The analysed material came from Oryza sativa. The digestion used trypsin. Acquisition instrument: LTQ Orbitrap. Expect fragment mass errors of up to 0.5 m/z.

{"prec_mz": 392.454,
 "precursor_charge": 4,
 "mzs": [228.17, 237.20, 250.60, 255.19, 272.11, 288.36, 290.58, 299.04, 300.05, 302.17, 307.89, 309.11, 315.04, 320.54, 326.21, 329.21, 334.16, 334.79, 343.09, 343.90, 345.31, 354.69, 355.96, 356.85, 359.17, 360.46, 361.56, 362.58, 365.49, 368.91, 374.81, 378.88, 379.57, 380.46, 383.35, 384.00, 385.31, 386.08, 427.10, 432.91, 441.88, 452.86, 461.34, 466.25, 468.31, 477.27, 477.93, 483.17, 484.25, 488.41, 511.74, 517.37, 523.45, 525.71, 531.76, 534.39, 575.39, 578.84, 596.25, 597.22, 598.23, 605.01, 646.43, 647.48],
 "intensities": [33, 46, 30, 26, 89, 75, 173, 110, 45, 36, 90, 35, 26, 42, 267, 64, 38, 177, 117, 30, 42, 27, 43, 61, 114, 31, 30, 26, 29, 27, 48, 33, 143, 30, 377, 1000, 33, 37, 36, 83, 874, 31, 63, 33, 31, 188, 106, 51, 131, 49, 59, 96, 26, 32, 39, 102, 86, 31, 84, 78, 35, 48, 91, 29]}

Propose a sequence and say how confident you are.
C(cam)KPNNAVHASEALR
ID confidence: 0.99

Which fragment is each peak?
b2-NH3 = 272.11, b5^2 or b8^3 = 307.89, y3 = 359.17, y7-H2O^2 = 383.35, b7-H2O^2 or y7-NH3^2 = 384.00, y8-H2O^2 = 432.91, y8^2 = 441.88, y9^2 = 477.27, y10^2 = 534.39, y5 = 575.39, y6 = 646.43, y6+i = 647.48

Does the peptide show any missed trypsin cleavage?
No.